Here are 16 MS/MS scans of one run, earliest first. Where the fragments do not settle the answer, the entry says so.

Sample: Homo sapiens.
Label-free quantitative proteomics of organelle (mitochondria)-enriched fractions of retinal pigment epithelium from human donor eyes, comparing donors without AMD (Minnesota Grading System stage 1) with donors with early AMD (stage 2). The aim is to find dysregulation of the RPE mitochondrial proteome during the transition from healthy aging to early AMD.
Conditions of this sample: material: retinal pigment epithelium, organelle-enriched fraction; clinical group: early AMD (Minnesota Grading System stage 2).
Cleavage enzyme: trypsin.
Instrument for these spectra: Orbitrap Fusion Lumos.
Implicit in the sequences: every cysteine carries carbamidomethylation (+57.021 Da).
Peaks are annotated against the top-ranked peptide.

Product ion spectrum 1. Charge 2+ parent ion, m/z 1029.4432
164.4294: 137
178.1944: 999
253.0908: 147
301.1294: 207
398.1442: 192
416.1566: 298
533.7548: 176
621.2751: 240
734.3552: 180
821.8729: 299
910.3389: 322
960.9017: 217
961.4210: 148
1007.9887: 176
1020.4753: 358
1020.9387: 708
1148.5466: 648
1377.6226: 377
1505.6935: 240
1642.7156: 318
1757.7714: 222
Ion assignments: internal DH 253.0908, b2 301.1294, b3-H2O 398.1442, b3 416.1566, y5 621.2751, y6 734.3552, y15 2+ 821.8729, b7 910.3389, y17 2+ 960.9017, y9 1020.4753, prec-NH3 2+ 1020.9387, y11 1148.5466, y13 1377.6226, y14 1505.6935, y15 1642.7156, y16 1757.7714
Best match: HYDHQNDGASQALASCQR
ID confidence: 99%
Other candidates: none

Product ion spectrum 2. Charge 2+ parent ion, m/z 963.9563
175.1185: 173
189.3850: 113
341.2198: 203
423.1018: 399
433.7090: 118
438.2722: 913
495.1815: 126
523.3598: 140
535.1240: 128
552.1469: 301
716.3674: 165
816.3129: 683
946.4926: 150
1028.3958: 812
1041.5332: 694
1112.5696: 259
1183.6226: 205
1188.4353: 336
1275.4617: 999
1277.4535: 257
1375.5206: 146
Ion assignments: y1 175.1185, y7 716.3674, y10 1041.5332, y11 1112.5696
Best match: ACQQQQAAPVEGVAGEQR
ID confidence: 90%
Other candidates: none

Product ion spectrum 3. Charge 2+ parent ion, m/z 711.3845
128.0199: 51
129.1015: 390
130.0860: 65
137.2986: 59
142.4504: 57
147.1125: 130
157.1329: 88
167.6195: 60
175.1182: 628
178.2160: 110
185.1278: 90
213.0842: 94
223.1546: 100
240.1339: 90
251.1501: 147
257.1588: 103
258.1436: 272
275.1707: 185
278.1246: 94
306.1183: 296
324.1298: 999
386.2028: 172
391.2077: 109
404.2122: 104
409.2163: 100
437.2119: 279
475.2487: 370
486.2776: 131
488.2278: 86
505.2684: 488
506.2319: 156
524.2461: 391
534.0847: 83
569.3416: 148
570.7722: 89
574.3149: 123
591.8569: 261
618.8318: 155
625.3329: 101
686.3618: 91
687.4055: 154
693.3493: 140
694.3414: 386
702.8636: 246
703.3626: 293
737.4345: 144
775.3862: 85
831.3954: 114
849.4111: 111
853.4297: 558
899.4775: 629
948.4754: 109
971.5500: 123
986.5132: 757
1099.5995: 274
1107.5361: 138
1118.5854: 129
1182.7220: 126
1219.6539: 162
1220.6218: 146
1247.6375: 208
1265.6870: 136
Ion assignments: a2 157.1329, y1 175.1182, b2 185.1278, b9 2+ 486.2776, y8 2+ 505.2684, b5 569.3416, prec-NH3 2+ 702.8636, prec-NH3 2+ isotope 703.3626, b7 737.4345, y7 853.4297, b9 971.5500, y9-NH3 1107.5361, y10-H2O 1219.6539, y10-NH3 1220.6218, b11 1247.6375
Best match: ALIDRPAPHFER
ID confidence: 99%
Other candidates: none

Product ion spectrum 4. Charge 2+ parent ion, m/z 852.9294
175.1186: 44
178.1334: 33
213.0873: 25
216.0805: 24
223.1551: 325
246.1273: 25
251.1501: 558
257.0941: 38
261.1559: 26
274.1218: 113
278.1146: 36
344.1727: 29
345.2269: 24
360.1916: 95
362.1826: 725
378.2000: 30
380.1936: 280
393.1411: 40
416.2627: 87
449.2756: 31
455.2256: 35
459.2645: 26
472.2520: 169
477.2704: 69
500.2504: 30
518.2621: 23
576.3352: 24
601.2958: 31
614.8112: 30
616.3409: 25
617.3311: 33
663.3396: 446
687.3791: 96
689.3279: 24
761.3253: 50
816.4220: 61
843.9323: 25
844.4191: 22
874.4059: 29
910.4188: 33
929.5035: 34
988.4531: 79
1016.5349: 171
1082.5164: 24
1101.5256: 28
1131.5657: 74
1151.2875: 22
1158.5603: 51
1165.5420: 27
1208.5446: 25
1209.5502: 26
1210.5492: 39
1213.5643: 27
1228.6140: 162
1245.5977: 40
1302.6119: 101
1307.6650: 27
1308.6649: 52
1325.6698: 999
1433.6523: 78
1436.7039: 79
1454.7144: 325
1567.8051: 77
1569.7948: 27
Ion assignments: y1 175.1186, internal PD 213.0873, a2 223.1551, b2 251.1501, y3 345.2269, b3-H2O 362.1826, b3 380.1936, y4 416.2627, y12 2+ 614.8112, y6 616.3409, y13 2+ 663.3396, y7 687.3791, b6 689.3279, y8 816.4220, prec-H2O 2+ 843.9323, prec-NH3 2+ 844.4191, y9 929.5035, y10 1016.5349, y11 1131.5657, y12 1228.6140, y13-H2O 1307.6650, y13 1325.6698, y14-H2O 1436.7039, y14 1454.7144, y15 1567.8051
Best match: HLEPPDSLEAAEAGIR
ID confidence: 99%
Other candidates: none

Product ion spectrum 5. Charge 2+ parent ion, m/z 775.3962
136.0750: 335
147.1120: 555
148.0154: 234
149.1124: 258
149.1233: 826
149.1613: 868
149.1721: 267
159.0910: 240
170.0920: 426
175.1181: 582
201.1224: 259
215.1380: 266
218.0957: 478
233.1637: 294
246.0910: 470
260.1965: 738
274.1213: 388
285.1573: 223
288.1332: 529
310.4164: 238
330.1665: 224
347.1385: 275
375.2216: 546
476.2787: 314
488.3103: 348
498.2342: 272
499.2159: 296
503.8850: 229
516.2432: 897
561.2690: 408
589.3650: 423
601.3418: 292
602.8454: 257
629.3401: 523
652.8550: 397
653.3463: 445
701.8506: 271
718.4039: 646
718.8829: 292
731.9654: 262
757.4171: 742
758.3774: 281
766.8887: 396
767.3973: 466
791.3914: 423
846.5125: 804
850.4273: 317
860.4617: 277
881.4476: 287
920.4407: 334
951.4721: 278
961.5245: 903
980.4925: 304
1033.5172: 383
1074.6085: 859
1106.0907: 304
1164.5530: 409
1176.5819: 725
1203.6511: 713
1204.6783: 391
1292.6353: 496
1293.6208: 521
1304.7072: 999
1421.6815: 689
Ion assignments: y1 175.1181, a2 218.0957, b2 246.0910, internal EIS 330.1665, b3 347.1385, y4 476.2787, y5 589.3650, y11 2+ 652.8550, y6 718.4039, prec-NH3 2+ 766.8887, prec-NH3 2+ isotope 767.3973, y7 846.5125, y8 961.5245, y9 1074.6085, y10 1203.6511, y11 1304.7072
Best match: NMTELDKEISTLR
ID confidence: 99%
Other candidates: none

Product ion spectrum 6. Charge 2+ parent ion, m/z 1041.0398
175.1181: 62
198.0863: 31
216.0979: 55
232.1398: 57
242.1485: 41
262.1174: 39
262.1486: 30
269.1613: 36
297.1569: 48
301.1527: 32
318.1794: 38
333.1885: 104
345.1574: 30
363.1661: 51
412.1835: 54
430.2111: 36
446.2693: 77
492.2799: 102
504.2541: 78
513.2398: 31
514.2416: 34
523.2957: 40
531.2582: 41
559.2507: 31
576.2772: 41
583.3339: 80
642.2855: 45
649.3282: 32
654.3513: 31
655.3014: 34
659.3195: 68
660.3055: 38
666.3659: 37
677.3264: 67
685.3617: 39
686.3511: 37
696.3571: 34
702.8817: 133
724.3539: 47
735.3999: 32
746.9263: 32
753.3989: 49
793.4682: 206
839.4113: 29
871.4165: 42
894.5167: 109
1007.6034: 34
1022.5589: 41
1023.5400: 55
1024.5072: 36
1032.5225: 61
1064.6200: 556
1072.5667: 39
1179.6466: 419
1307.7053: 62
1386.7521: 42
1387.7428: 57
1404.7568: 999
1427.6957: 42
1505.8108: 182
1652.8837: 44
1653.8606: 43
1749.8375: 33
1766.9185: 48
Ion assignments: y1 175.1181, b3-H2O 198.0863, b3 216.0979, internal NF 262.1174, y2 262.1486, b4-H2O 297.1569, internal SVN 301.1527, y3 333.1885, internal NFT-H2O 345.1574, internal NFT 363.1661, b5-NH3 412.1835, y4 446.2693, b6-NH3 559.2507, b6 576.2772, y5 583.3339, a7 649.3282, y12 2+ 654.3513, b7-H2O 659.3195, b7-NH3 660.3055, b7 677.3264, y13 2+ 702.8817, y14 2+ 753.3989, y7 793.4682, y8 894.5167, y9 1007.6034, prec-NH3 2+ 1032.5225, y10 1064.6200, y11 1179.6466, y12 1307.7053, y13-H2O 1386.7521, y13-NH3 1387.7428, y13 1404.7568, y14 1505.8108, y15 1652.8837, y16 1766.9185
Best match: GASVNFTPQN[Deamidated]GITPLHIASR
ID confidence: 99%
Other candidates: none

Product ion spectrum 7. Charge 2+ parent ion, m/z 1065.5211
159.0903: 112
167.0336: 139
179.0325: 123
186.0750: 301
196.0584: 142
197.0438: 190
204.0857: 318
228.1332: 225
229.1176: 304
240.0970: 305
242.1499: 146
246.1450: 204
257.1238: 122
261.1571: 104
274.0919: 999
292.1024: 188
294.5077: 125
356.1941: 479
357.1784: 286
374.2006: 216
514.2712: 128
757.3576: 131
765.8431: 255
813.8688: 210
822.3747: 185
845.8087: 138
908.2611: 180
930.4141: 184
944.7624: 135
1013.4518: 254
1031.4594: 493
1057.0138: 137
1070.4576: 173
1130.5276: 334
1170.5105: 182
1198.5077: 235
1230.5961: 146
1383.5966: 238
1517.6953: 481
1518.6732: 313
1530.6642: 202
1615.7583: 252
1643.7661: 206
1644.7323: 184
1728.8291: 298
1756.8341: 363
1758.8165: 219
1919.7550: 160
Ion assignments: imm(W) 159.0903, y2-H2O 228.1332, y2-NH3 229.1176, y2 246.1450, y3-H2O 356.1941, y3-NH3 357.1784, y3 374.2006, b14 2+ 765.8431, b15-NH3 2+ 813.8688, b15 2+ 822.3747, b9 1013.4518, prec-NH3 2+ 1057.0138, b10 1070.4576, b11 1198.5077, b13 1383.5966, b14 1530.6642, a15 1615.7583, b15 1643.7661, a16 1728.8291, b16 1756.8341
Best match: WEDRGPSGQGQGQFLIQQV
ID confidence: 90%
Other candidates: none

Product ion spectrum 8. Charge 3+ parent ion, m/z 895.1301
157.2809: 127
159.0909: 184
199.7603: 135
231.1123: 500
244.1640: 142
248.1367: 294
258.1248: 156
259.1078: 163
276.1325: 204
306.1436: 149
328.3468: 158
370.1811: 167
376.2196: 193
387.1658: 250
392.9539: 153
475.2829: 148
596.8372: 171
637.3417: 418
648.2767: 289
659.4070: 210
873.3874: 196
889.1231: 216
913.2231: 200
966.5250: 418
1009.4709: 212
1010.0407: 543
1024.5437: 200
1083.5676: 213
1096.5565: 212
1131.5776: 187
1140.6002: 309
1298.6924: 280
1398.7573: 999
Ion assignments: a2 248.1367, b2-H2O 258.1248, b2-NH3 259.1078, b2 276.1325, y3 376.2196, b3-NH3 387.1658, y4 475.2829, b5-NH3 648.2767, y6 659.4070, prec-H2O 3+ 889.1231, y18 2+ 966.5250, y19 2+ 1010.0407, y20 2+ 1083.5676, b20-NH3 2+ 1096.5565, y21-H2O 2+ 1131.5776, y21 2+ 1140.6002, y13 1398.7573
Best match: QFQNFSPTVVHPGDLQTQLAVQTK
ID confidence: 90%
Other candidates: none

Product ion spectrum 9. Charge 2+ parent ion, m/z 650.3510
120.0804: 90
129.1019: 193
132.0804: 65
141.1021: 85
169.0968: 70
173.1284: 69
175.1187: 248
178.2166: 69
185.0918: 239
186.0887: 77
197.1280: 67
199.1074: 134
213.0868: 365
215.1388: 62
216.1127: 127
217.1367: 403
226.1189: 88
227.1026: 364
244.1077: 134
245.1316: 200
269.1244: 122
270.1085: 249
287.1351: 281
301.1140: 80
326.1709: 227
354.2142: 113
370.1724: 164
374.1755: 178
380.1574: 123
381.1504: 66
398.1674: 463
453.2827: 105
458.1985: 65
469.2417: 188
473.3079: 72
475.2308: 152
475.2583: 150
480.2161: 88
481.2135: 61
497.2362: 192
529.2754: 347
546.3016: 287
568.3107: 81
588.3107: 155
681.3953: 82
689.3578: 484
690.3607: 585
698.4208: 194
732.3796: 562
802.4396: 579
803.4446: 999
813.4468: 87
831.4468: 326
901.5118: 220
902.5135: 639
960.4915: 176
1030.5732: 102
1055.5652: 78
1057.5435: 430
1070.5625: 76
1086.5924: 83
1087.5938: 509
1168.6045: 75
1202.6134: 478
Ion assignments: a2 217.1367, b2 245.1316, b3 374.1755, y4 473.3079, y6-NH3 681.3953, y6 698.4208, y7 813.4468, y9 1055.5652, b10 1168.6045
Best match: MLEIDPQKVNI
ID confidence: 85%
Other candidates: none

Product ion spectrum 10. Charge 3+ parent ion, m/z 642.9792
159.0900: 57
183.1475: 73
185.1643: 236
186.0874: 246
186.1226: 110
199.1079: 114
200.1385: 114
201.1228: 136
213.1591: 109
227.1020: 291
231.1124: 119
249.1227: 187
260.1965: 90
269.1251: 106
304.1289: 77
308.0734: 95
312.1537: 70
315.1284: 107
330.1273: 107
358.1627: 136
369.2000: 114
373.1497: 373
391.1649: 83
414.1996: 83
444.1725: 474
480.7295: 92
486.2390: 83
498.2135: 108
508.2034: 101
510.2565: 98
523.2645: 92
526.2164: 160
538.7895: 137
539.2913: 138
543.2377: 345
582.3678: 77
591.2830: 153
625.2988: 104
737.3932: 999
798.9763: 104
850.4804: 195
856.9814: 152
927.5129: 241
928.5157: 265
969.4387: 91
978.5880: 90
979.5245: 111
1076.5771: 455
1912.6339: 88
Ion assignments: a2 249.1227, y2 260.1965, y6 2+ 369.2000, b3-H2O 373.1497, b3 391.1649, b4-H2O 486.2390, y9 2+ 538.7895, y9 2+ isotope 539.2913, y6 737.3932, y7 850.4804, y8 979.5245, y9 1076.5771
Best match: EFNLTDMPEIPENHLK
ID confidence: 90%
Other candidates: none

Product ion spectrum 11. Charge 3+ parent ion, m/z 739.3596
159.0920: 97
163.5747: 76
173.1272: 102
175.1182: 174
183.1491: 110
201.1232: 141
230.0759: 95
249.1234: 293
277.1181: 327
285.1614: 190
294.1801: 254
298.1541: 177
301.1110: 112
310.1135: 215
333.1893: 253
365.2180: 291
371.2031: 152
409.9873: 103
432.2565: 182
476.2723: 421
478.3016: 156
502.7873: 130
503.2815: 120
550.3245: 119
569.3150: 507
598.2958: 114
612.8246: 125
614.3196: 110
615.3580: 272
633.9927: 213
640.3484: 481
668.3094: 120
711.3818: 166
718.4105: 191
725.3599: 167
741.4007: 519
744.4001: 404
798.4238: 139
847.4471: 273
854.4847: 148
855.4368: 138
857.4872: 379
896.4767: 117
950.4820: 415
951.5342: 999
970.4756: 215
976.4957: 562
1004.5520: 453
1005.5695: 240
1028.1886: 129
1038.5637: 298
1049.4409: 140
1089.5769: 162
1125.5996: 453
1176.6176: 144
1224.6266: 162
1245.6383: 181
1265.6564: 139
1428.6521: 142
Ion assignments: a2 249.1234, b2 277.1181, y2 294.1801, internal N[Deamidated]GAG 301.1110, y3 365.2180, y4 478.3016, y8 2+ 502.7873, y10 2+ 612.8246, y5 615.3580, y13-H2O 2+ 725.3599, y6 744.4001, y15 2+ 855.4368, y7 857.4872, y17 2+ 970.4756, y8 1004.5520, b10 1049.4409, y10 1224.6266
Best match: FETEKNN[Deamidated]GAGYFLEHLAFK
ID confidence: 75%
Other candidates: FETEKN[Deamidated]NGAGYFLEHLAFK (20%)

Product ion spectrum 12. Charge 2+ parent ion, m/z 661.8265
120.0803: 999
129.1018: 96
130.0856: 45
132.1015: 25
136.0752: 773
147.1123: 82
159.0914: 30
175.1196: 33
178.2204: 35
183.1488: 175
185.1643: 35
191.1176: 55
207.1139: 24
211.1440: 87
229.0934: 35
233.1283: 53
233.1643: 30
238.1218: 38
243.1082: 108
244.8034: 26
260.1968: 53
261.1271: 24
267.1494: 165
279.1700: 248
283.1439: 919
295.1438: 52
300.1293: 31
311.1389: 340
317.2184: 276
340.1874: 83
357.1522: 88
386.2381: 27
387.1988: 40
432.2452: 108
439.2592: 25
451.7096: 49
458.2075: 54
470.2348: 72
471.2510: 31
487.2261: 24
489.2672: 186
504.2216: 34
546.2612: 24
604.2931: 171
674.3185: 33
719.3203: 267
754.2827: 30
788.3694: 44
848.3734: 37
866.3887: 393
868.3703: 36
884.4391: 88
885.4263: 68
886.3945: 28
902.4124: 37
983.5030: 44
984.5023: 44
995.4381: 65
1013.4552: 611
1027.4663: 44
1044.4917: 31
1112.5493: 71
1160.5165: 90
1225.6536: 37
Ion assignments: imm(F) 120.0803, y1 132.1015, b2 243.1082, y2 279.1700, internal NNA 300.1293, b3 357.1522, b4 470.2348, b6 674.3185, b7 788.3694, b8 902.4124, b10-NH3 1027.4663, b10 1044.4917
Best match: NQNIGFNNAAFI
ID confidence: 95%
Other candidates: none

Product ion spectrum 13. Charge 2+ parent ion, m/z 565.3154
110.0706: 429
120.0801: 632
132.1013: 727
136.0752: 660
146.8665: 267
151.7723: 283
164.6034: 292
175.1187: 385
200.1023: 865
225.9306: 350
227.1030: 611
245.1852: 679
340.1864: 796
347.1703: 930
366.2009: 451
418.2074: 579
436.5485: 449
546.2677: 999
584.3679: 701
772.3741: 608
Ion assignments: imm(F) 120.0801, y1 132.1013, b2 200.1023, internal PE 227.1030, y2 245.1852, internal PEI 340.1864, b3 347.1703, b4 418.2074, b5 546.2677, y5 584.3679
Best match: AQFAQPEILI
ID confidence: 99%
Other candidates: none

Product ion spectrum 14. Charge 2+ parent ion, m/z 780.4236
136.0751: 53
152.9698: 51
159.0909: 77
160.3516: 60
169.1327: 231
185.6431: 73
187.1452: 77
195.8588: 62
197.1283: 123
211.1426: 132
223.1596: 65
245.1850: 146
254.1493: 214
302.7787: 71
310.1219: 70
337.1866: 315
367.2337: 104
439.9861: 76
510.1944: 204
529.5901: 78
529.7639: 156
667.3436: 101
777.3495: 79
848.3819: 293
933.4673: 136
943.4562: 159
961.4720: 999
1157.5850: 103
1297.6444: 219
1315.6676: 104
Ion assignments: internal PV-CO 169.1327, internal PV 197.1283, internal PL 211.1426, y2 245.1850, internal PVG 254.1493, internal LPVG 367.2337, b5 510.1944, b11 2+ 529.7639, b8 777.3495, b9 848.3819, b10-H2O 943.4562, b10 961.4720, b12 1157.5850, b14-H2O 1297.6444, b14 1315.6676
Best match: EGDAHPLGALPVGTLI
ID confidence: 90%
Other candidates: none

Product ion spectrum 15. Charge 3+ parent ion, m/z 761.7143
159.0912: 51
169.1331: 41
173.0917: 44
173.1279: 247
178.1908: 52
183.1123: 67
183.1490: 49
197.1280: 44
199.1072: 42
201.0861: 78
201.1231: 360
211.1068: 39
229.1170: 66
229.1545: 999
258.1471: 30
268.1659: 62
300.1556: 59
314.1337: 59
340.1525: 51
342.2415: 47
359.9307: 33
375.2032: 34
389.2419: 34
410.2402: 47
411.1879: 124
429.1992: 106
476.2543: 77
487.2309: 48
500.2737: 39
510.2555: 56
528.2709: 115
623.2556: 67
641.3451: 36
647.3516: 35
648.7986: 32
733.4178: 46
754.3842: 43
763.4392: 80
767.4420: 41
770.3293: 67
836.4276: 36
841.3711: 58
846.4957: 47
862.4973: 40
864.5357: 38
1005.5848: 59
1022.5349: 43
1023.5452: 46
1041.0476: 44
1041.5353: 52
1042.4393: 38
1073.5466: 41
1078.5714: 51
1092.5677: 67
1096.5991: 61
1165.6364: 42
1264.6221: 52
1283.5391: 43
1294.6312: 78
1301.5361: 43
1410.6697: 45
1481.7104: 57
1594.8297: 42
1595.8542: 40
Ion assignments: internal EA-CO 173.0917, internal EA 201.0861, a2 201.1231, b2-H2O 211.1068, b2 229.1170, y2 229.1545, internal VEA 300.1556, b3-H2O 340.1525, y3 342.2415, b4-H2O 411.1879, b4 429.1992, a5 500.2737, b5-H2O 510.2555, b5 528.2709, b6 641.3451, internal PDHCIF 770.3293, b12 1410.6697, b13 1481.7104
Best match: EVEAVIPDHCIFASNTSALPI
ID confidence: 90%
Other candidates: none

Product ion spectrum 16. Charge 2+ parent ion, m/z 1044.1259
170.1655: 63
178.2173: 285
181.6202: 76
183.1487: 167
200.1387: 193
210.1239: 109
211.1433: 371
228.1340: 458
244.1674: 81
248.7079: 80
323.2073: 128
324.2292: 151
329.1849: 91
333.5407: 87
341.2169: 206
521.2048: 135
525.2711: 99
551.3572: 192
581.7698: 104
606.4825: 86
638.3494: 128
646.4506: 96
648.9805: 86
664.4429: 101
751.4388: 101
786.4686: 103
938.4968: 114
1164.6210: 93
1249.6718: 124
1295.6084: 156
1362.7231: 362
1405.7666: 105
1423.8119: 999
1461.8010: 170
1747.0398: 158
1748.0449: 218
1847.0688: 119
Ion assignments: internal IP-CO 183.1487, a2 200.1387, b2-H2O 210.1239, internal IP 211.1433, b2 228.1340, b3-H2O 323.2073, internal IPL 324.2292, b3 341.2169, b5 551.3572, b6 664.4429, y7 786.4686, y14 1423.8119, y17 1747.0398, y17 isotope 1748.0449
Best match: QVIPLIPGAGEIIIADNIIK
ID confidence: 90%
Other candidates: none